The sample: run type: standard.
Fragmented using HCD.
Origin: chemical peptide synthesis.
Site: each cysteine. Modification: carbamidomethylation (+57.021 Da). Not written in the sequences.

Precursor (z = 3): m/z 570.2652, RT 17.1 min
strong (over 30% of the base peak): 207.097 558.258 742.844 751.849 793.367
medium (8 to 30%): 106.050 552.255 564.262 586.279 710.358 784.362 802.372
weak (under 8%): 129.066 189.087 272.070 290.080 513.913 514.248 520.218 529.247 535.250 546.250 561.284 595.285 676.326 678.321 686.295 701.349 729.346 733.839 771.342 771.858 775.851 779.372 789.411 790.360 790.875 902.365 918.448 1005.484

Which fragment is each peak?
b13-H2O(2+) (742.844), b14-H2O(2+) (793.367), b13(2+) (751.849), y2 (207.097), b14(2+) (802.372), y13(2+) (710.358), b10-H2O(2+) (586.279), precursor-H2O(3+) (564.262), y1 (106.050), y7 (789.411), y2-H2O (189.087), b12-H2O(2+) (678.321), b10(2+) (595.285), y6 (676.326), b2-H2O (272.070), b2 (290.080), b6-H2O (686.295), y8 (918.448), b8-H2O (902.365), y13-H2O(2+) (701.349), y9 (1005.484)

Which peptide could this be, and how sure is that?
ECGKTQSELRPSETS (0.99)